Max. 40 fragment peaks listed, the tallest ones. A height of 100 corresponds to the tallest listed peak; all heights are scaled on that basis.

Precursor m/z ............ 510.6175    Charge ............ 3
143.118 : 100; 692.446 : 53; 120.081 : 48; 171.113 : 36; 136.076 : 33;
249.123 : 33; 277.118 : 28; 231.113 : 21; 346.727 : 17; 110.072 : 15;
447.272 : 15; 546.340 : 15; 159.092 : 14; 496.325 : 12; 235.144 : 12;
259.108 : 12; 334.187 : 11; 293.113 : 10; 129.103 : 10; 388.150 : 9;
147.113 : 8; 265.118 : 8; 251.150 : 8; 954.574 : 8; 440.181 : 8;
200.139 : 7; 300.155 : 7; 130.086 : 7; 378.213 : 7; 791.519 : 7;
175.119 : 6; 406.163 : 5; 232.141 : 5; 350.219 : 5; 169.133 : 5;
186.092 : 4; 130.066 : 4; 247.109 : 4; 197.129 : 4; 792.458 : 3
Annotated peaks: {"147.113": "y1", "496.325": "y4", "692.446": "y6", "346.727": "y6^2+", "791.519": "y7", "954.574": "y8", "171.113": "b2", "300.155": "b3", "129.103": "y1-H2O", "130.086": "y1-NH3", "143.118": "a2", "169.133": "internal VP-CO", "197.129": "internal VP", "249.123": "internal EF-CO", "251.150": "internal HL", "259.108": "internal EF-H2O", "265.118": "internal EY-CO", "277.118": "internal EF", "293.113": "internal EY", "334.187": "internal PVH", "350.219": "internal VHL", "388.150": "internal EFE-H2O", "406.163": "internal EFE", "440.181": "internal FEY", "447.272": "internal PVHL", "546.340": "internal PVHLV", "110.072": "H immonium", "120.081": "F immonium", "136.076": "Y immonium"}
Candidate peptides:
1. GLEFEYVPVHLVK (very strong)
Chemical formula: C74H112N16O19
Calculated monoisotopic mass: 1528.8290 Da
Precursor error: +1.1 ppm
Matched intensity: 86%
Backbone bonds with an ion: 7 of 12
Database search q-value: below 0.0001
Protein match: Maleylacetoacetate isomerase (maiA, Q1CYQ1)
Taxon: Myxococcus xanthus

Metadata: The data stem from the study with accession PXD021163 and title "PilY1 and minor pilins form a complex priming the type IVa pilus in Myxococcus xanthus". The sample was obtained from Myxococcus xanthus DK 1622. Experimental condition: strain: DK1622 derivative. Digestion protease: trypsin. The mass spectrometer was Q Exactive.